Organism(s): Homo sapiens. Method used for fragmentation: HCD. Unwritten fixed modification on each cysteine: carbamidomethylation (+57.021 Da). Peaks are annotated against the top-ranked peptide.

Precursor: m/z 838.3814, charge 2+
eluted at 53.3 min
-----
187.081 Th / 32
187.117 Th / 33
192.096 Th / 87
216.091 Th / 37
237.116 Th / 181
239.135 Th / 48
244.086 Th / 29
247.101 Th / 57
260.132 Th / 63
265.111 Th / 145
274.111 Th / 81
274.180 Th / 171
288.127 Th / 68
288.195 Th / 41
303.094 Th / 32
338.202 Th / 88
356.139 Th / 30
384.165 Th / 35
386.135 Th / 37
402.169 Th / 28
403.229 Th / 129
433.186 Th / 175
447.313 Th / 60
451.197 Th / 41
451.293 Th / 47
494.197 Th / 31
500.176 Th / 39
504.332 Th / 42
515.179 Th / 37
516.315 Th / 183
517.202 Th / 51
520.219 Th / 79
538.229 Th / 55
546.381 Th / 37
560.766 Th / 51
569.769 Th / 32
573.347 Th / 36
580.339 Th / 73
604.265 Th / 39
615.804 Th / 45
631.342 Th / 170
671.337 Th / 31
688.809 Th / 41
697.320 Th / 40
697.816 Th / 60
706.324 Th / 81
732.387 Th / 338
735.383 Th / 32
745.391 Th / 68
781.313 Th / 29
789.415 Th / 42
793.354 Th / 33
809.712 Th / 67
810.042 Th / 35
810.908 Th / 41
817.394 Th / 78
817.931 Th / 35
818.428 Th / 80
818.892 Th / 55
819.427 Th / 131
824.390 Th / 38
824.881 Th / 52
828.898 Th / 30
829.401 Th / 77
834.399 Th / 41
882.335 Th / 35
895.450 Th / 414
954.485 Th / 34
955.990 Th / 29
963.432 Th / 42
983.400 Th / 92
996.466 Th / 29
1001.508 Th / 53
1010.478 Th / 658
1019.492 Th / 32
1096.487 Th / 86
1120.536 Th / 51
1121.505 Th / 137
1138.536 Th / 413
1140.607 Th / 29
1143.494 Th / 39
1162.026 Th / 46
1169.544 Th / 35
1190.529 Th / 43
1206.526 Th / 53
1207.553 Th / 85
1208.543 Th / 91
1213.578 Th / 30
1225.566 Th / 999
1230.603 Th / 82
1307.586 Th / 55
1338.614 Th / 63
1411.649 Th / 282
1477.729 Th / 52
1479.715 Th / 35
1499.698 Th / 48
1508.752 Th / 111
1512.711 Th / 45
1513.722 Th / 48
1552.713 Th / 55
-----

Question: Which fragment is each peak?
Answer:
| m/z | ion |
|---|---|
| 403.229 | y3 |
| 516.315 | y4 |
| 631.342 | y5 |
| 732.387 | y6 |
| 895.450 | y7 |
| 1010.478 | y8 |
| 1138.536 | y9 |
| 569.769 | y9(2+) |
| 1225.566 | y10 |
| 1411.649 | y11 |
| 706.324 | y11(2+) |
| 451.197 | b3 |
| 538.229 | b4 |
| 781.313 | b6 |
| 1121.505 | y9-17 |
| 560.766 | y9-18(2+) |
| 1207.553 | y10-18 |
| 1208.543 | y10-17 |
| 697.320 | y11-18(2+) |
| 697.816 | y11-17(2+) |
| 433.186 | b3-18 |
| 520.219 | b4-18 |
| 517.202 | internal-WSQD |

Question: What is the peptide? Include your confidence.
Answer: YTWSQDYTDLEVR
Confidence: near certain

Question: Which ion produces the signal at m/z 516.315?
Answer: Peak m/z 516.315 -> y4: the last 4 residues (LEVR), charge 1+.

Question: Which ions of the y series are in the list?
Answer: y3, y4, y5, y6, y7, y8, y9, y10 and y11.

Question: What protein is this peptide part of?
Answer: NudC domain-containing protein 3 (NUDCD3, Q8IVD9), residues 190 to 202.

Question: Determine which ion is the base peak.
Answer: m/z 1225.566 = y10; the last 10 residues (SQDYTDLEVR), charge 1+.